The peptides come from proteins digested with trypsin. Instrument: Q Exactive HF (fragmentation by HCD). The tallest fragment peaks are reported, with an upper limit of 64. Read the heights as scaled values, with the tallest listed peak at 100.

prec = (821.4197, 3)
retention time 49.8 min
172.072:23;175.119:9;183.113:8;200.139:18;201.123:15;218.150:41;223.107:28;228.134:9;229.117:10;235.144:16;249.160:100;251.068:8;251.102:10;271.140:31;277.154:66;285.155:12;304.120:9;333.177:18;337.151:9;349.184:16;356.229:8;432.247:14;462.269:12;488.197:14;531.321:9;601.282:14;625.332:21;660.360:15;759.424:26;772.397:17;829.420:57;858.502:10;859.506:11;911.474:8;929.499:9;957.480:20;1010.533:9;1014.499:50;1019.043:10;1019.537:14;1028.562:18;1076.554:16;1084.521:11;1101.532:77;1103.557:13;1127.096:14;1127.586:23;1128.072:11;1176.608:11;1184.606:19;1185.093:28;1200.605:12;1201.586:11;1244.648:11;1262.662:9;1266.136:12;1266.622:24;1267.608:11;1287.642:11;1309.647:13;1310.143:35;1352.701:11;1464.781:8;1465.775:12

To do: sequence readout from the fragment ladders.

Precursor m/z 821.4197, charge 3+, neutral mass 2461.237 Da.

y ions: C-terminus first, starting mass water plus a proton (19.018):
y1 175.119: +156.101 = R
y3 349.184: +174.065 = a gap that fits A + C, or S + S (order open)
y4 462.269: +113.085 = L/I
y5 625.332: +163.063 = Y
y6 772.397: +147.065 = F
y7 829.420: +57.023 = G
y8 957.480: +128.060 = Q
y9 1014.499: +57.019 = G
y10 1101.532: +87.033 = S
y11 1200.605: +99.073 = V
y12 1287.642: +87.037 = S
Subtracting the last y ion from MH+: 1174.60 = a gap, not read here

b-ion series, N-terminus onward, starting at 1.007 (a proton):
b? 488.197: +487.190 = a gap, not read here
b? 601.282: +113.085 = L/I
b? 929.499: +328.217 = a gap, not read here
b? 1028.562: +99.063 = V
b? 1262.662: +234.100 = a gap that fits A + Y, or F + S, or H + P (order open)

Joining the ladders at b 1028.562 and y 1287.642: 147.05 = F

Combined: [487.190 Da]L[328.217 Da]VFSVSGQGFYL[174.065 Da]R. These steps give only the mass of each gap. L = Leu or Ile.

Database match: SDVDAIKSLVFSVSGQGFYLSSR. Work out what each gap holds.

SDVDA accounts for the 487.190 gap (calc. 487.191).
KSL accounts for the 328.217 gap (calc. 328.211).
SS accounts for the 174.065 gap (calc. 174.064).
Calculated mass 2461.249 Da; observed 2461.237 Da.

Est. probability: 0.99
Fragment ions:
mz,ion
175.12,y1
349.18,y3
462.27,y4
625.33,y5
772.40,y6
829.42,y7
957.48,y8
1014.50,y9
1101.53,y10
1200.61,y11
1287.64,y12
488.20,b5
601.28,b6
929.50,b9
1028.56,b10
1262.66,b12
911.47,b9-H2O
1244.65,b12-H2O